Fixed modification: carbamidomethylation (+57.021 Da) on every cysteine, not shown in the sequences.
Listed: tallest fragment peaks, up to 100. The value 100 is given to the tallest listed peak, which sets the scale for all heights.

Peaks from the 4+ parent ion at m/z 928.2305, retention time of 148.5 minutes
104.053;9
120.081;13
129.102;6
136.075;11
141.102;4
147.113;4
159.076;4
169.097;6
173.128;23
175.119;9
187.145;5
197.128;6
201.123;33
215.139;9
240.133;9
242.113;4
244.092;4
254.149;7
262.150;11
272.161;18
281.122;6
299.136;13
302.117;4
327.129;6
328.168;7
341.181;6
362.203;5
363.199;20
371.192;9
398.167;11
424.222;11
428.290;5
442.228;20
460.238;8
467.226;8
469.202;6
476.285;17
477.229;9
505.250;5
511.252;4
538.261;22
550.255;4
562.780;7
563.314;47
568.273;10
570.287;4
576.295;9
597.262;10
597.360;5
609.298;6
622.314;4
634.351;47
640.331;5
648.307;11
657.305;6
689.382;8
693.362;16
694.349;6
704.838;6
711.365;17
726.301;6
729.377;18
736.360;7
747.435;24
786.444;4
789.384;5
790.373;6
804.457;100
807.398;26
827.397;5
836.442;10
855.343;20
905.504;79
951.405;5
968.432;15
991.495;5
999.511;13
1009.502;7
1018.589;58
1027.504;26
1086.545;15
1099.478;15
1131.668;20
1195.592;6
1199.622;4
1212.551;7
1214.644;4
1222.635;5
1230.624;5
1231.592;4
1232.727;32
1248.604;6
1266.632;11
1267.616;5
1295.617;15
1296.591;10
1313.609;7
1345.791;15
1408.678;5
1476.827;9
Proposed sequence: SLASTPTAPSNPAAPDNAAQEELMITLITGLASLTSR
Conf.: 0.99
Modified residues: none; Error: +1.3 ppm; Explained intensity: 68%; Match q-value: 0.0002; From protein: Mitofusin-1 (Mfn1, Q811U4); Residues: 558-594; Measured neutral mass: 3708.893 Da
Ion assignments:
y8 804.457
y9 905.504
y10 1018.589
y6 634.351
y5 563.314
b2 201.123
y12 1232.727
b11 1027.504
y7 747.435
a2 173.128
internal-PSNPAA 538.261
y3 363.199
b5-H2O 442.228
y11 1131.668
b3 272.161
b8 729.377
b8-H2O 711.365
y4 476.285
y13 1345.791
a11 999.511
internal-PSN 299.136
y2 262.150
b14 1266.632
internal-APDN 398.167
internal-PDNAAQ 597.262
internal-PTAPSN 568.273
internal-PAA 240.133
internal-TPTA 371.192
Imm-M 104.053
y1 175.119
internal-IT 215.139
internal-PSNPA 467.226
b5 460.238
b11-H2O 1009.502
b3-H2O 254.149
internal-PSN-H2O 281.122
internal-AP 169.097
internal-PDNAA 469.202
internal-IT-H2O 197.128
b13 1195.592
b4-H2O 341.181
internal-PDN 327.129
y23(2+) 1222.635
internal-IT-CO 187.145
b7-H2O 640.331
y8-H2O 786.444
internal-AP-CO 141.102
internal-AS 159.076

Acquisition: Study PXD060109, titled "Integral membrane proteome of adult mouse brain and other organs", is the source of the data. organism=Mus musculus. Peptides were produced with trypsin as the protease.